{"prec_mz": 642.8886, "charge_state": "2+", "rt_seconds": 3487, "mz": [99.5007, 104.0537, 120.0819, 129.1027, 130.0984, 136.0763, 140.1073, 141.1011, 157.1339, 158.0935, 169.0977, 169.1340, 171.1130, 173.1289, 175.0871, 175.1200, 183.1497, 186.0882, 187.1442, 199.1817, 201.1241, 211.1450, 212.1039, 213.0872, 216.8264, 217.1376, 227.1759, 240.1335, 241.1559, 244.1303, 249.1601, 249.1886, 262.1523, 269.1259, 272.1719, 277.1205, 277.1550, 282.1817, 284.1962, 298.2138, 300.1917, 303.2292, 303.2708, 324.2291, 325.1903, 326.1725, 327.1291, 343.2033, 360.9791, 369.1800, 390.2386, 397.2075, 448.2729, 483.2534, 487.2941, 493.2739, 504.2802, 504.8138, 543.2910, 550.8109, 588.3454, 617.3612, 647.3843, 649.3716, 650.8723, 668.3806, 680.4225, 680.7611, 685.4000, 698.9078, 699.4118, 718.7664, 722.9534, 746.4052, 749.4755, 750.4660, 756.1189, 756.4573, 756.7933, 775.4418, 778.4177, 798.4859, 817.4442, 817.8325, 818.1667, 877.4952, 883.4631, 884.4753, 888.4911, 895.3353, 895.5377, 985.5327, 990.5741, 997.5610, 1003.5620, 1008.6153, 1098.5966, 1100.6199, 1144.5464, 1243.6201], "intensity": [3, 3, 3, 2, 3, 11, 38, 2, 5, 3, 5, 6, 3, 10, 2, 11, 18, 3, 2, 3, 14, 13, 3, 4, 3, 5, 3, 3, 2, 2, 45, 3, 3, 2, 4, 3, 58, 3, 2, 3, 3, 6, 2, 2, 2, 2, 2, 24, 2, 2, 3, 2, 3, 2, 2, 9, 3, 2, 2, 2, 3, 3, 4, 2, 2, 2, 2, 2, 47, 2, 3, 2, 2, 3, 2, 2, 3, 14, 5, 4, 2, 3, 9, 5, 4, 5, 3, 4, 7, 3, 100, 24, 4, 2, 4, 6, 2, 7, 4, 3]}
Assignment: IYIPLPTAK[Propionyl]GR, 0.85
Mods: propionylation on K9; Formula: C61H101N15O15; Cleavages seen: 7 of 10; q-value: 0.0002; Measured neutral mass: 1283.763 Da
Ion assignments:
175.1200 → y1
588.3454 → y5
685.4000 → y6
343.2033 → y6++
895.5377 → y8
448.2729 → y8++
1008.6153 → y9
504.8138 → y9++
277.1550 → b2
390.2386 → b3
487.2941 → b4
798.4859 → b7
158.0935 → y1-NH3
668.3806 → y6-NH3
249.1601 → a2
183.1497 → int. IP-CO
211.1450 → int. IP
324.2291 → int. IPL
136.0763 → imm. Y

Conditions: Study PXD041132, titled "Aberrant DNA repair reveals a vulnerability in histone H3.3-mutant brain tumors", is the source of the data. Sample: Homo sapiens. The sample: strain: U2OS; material: cells (histone gel bands from total extract). Digested with trypsin. MS instrument: Q Exactive HF | fragmentation: HCD.